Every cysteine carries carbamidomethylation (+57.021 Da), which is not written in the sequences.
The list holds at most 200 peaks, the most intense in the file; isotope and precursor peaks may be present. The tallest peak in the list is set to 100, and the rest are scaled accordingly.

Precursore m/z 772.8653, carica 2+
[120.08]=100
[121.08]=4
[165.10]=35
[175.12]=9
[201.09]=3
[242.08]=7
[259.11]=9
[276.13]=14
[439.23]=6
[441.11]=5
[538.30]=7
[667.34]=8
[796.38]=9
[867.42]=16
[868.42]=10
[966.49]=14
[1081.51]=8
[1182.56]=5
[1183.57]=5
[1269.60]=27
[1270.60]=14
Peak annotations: 175.12 = y1, 439.23 = y3, 538.30 = y4, 667.34 = y5, 796.38 = y6, 867.42 = y7, 966.49 = y8, 1081.51 = y9, 1182.56 = y10, 1269.60 = y11, 276.13 = b2, 259.11 = b2-NH3, 201.09 = int AE, 120.08 = imm F, 121.08 = imm F isotope, 868.42 = y7 isotope, 1183.57 = y10 isotope, 1270.60 = y11 isotope
Peptide call: FQSTDVAEEVYTR
How sure: near certain
PTMs: none | Chemical formula: C67H101N17O25 | Monoisotopic mass: 1543.7155 Da | Intensity explained: 85% | Bonds covered: 10 of 12 | Species: Rattus norvegicus

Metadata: Derived from Rattus norvegicus. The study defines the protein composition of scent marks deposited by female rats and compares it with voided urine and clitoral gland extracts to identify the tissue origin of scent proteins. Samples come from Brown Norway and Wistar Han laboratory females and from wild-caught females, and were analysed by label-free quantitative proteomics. For digestion, trypsin was used.